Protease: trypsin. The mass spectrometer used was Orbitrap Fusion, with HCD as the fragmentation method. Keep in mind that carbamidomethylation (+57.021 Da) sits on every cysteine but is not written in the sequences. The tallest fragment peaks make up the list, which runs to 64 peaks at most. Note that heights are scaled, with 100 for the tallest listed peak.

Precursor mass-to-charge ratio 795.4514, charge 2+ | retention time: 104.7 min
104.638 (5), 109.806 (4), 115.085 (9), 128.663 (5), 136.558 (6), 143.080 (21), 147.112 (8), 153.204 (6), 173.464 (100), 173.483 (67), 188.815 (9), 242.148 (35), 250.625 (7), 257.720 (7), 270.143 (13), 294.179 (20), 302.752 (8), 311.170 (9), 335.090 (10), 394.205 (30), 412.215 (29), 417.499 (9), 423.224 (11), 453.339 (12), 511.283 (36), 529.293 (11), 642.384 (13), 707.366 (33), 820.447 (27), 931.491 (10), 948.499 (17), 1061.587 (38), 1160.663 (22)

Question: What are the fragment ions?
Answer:
| m/z | ion |
|---|---|
| 115.085 | a1 |
| 143.080 | b1 |
| 147.112 | y1 |
| 242.148 | b2 |
| 294.179 | y2 |
| 311.170 | b3-H2O |
| 412.215 | b4-H2O |
| 423.224 | y3 |
| 511.283 | b5-H2O |
| 529.293 | b5 |
| 707.366 | y6 |
| 820.447 | y7 |
| 948.499 | y8 |
| 1061.587 | y9 |
| 1160.663 | y10 |

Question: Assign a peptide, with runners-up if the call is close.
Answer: (carb)-VVSTVLQLGNIEFK
Certainty: probable

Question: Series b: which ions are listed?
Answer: b1, b2 and b5.

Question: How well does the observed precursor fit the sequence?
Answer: The calculated m/z comes out at 795.4485, for an error of +3.6 ppm.

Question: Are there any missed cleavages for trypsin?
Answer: None present.